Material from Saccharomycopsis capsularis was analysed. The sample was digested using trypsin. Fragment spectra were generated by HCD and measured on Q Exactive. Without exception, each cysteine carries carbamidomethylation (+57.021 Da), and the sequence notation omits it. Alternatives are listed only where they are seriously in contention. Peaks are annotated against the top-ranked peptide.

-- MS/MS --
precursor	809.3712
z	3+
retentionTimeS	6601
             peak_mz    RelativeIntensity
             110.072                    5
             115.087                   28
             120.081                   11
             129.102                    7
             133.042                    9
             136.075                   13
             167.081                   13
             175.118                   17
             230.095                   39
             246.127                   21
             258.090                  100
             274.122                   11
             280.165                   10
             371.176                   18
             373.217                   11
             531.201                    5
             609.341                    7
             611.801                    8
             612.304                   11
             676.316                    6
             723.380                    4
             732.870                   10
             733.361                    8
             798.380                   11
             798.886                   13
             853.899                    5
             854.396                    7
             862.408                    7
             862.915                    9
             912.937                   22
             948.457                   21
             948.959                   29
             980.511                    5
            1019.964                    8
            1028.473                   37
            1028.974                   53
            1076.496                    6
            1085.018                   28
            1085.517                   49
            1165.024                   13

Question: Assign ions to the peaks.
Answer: {"175.12": "y1 +R", "373.22": "y3 +PT", "611.80": "y10²⁺", "676.32": "y11²⁺ +E", "732.87": "y12²⁺ +L", "798.38": "y13²⁺ +M", "862.41": "y14²⁺ +Q", "912.94": "y15²⁺ +T", "948.46": "y16²⁺ +A", "1028.47": "y17²⁺ +C", "1085.02": "y18²⁺ +I", "1165.02": "y19²⁺ +C", "258.09": "b2 +PC", "371.18": "b3 +I", "531.20": "b4 +C", "609.34": "y5-NH3", "723.38": "y6-NH3", "853.90": "y14-NH3²⁺", "1019.96": "y17-NH3²⁺", "1076.50": "y18-NH3²⁺", "230.10": "a2", "246.13": "int. CI-CO", "274.12": "int. CI", "133.04": "imm(C(cam))", "136.08": "imm(Y)", "612.30": "y10²⁺ iso1", "798.89": "y13²⁺ iso1", "854.40": "y14-NH3²⁺ iso1", "862.92": "y14²⁺ iso1", "948.96": "y16²⁺ iso1", "1028.97": "y17²⁺ iso1", "1085.52": "y18²⁺ iso1"}

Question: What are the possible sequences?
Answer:
1. PCICATQMLESMTYNPRPTR (0.99)

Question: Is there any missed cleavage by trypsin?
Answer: No.

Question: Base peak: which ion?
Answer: m/z 258.090 is labelled b2, which refers to the first 2 residues (PC), charge 1+.